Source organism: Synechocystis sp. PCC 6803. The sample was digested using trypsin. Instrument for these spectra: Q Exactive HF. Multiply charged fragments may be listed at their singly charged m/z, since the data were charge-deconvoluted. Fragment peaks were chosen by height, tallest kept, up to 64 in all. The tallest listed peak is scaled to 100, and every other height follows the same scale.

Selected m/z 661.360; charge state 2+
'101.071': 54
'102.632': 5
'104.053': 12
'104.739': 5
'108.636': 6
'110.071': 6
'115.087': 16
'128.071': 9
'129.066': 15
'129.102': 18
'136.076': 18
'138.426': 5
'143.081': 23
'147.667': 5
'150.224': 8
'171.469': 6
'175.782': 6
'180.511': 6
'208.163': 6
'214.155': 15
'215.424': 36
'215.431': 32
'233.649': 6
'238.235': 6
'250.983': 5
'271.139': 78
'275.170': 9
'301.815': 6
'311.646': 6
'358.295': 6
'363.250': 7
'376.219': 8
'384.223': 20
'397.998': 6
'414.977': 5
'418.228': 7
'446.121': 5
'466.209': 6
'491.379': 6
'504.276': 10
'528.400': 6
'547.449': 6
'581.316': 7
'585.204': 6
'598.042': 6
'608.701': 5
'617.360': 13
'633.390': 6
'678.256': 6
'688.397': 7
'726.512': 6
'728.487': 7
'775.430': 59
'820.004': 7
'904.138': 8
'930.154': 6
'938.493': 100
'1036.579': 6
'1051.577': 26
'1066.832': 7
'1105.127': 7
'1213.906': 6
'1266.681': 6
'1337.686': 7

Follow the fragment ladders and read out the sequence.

Precursor m/z = 661.360, charge = 2+, neutral mass = 1320.705 Da.

y ladder as read from the C-terminus, with water plus a proton (19.018) as the base:
y? 275.170: +256.152 = a gap, perhaps K + Q
y? 376.219: +101.049 = T
y? 504.276: +128.057 = Q
y? 617.360: +113.084 = L/I
y? 688.397: +71.037 = A
y? 775.430: +87.033 = S
y? 938.493: +163.063 = Y
y? 1051.577: +113.084 = L/I
Intact peptide (MH+) less the final y ion: 270.14 = a gap, perhaps N + R

Starting from a proton (1.007), the b series reads from the N-terminus:
b2 143.081: +142.074 = a gap consistent with A + A
b3 271.139: +128.058 = Q
b4 384.223: +113.084 = L/I

Combined: (142.074 Da)QLYSALQT(256.152 Da). These steps give only the mass of each gap. I and L are not distinguished.

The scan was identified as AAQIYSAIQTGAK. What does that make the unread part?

142.074 = AA (calculated 142.074)
256.152 = GAK (calculated 256.154)
Calculated mass 1320.704 Da; observed 1320.705 Da.

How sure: 99%
Fragment matches:
m/z 938.493: y9
m/z 271.139: b3
m/z 775.430: y8
m/z 101.071: imm(Q)
m/z 1051.577: y10
m/z 143.081: b2
m/z 384.223: b4
m/z 129.102: y1-H2O
m/z 136.076: imm(Y)
m/z 115.087: a2
m/z 129.066: internal GA
m/z 617.360: y6
m/z 504.276: y5
m/z 275.170: y3
m/z 376.219: y4
m/z 688.397: y7
m/z 581.316: y11-H2O++